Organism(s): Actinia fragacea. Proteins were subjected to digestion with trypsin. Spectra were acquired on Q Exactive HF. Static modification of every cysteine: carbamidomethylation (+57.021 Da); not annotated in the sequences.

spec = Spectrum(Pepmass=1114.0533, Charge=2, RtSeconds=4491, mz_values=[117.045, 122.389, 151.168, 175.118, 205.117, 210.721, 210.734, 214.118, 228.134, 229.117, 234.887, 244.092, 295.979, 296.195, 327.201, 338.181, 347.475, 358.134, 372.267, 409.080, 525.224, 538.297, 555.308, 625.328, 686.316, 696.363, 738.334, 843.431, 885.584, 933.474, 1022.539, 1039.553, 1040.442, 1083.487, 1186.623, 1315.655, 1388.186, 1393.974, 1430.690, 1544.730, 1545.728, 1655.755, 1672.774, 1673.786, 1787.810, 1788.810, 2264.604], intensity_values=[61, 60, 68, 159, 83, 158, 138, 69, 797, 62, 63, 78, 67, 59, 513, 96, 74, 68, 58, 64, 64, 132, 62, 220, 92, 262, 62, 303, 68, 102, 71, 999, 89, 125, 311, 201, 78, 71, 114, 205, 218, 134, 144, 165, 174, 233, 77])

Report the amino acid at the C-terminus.
R, that is, arginine.

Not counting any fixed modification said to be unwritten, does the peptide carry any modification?
No, none to report.

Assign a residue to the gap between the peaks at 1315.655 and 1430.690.
Measured gap 115.035 versus residue mass 115.027: a match to aspartate (D).

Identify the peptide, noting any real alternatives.
INVLDQNDEFPVFASSLYR, probability 0.99

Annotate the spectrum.
y(1)+: 175.118
internal NV: 214.118
b(2)+: 228.134
internal LD: 229.117
internal DQ: 244.092
b(3)+: 327.201
y(2)+: 338.181
internal DQN: 358.134
y(4)+: 538.297
b(5)+: 555.308
y(5)+: 625.328
y(6)+: 696.363
y(7)+: 843.431
y(9)+: 1039.553
y(10)+: 1186.623
y(11)+: 1315.655
y(12)+: 1430.690
y(13)+: 1544.730
y(13)+ 13C: 1545.728
y(14)-NH3+: 1655.755
y(15)+: 1787.810
y(15)+ 13C: 1788.810

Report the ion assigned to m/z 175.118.
m/z 175.118, ion y(1)+, the last residue (R), charge 1+.

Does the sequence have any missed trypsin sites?
It has none.